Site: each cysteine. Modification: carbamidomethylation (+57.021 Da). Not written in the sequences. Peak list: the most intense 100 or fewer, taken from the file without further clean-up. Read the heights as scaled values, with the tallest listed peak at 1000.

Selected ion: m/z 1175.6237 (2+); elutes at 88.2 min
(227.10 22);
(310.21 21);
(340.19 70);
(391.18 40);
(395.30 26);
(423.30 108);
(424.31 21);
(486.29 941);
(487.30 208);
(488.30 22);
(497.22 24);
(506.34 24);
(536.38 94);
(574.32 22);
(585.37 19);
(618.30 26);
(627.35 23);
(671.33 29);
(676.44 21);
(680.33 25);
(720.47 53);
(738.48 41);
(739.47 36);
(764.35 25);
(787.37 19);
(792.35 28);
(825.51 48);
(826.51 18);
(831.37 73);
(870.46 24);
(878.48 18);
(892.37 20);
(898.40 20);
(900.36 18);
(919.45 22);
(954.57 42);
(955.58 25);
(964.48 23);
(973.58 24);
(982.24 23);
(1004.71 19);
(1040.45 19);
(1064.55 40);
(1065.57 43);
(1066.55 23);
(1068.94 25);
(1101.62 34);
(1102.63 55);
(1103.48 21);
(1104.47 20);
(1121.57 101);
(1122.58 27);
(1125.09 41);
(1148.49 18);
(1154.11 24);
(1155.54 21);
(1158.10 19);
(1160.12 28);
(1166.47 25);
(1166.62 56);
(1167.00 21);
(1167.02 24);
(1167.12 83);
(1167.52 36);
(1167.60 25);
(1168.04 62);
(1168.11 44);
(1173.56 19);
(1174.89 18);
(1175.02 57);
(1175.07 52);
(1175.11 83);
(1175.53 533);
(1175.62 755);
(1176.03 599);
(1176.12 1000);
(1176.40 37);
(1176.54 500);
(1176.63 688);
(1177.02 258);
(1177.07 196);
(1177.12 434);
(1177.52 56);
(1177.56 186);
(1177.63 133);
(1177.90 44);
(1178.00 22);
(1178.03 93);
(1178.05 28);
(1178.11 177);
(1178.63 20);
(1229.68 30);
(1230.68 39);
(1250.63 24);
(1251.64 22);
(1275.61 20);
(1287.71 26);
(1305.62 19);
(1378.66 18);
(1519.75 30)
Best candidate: LPVILTTSFEQGPN(-nh3)GPMVPELK, 50% or LPVILTTSFEQGPN(-nh3)GPMVPEIK, 20%
Measured neutral mass: 2349.233 Da
Peak annotations (top candidate): 310.21 -> b(3), 340.19 -> internal-PEL, 395.30 -> a(4), 423.30 -> b(4), 486.29 -> y(4), 487.30 -> y(4) M+1, 488.30 -> y(4) M+2, 536.38 -> b(5), 585.37 -> y(5), 720.47 -> b(7)-H2O, 738.48 -> b(7), 825.51 -> b(8), 826.51 -> b(8) M+1, 954.57 -> b(9)-H2O, 955.58 -> b(9)-H2O M+1, 964.48 -> y(18)^2, 1064.55 -> y(10), 1101.62 -> b(10), 1121.57 -> y(11), 1122.58 -> y(11) M+1, 1166.62 -> parent-H2O^2, 1167.12 -> parent-H2O^2 M+1, 1175.62 -> parent^2, 1176.12 -> parent^2 M+1, 1176.63 -> parent^2 M+2, 1177.12 -> parent^2 M+3, 1229.68 -> b(11), 1230.68 -> b(11) M+1, 1378.66 -> y(13)

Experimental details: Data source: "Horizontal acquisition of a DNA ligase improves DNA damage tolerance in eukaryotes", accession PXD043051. Material from Adineta vaga was analysed. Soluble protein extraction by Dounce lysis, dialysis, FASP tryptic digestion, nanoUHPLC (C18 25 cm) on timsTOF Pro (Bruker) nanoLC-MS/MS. Sample conditions: material: whole animal soluble protein extract. Cleaved with trypsin. Spectrometer: timsTOF Pro.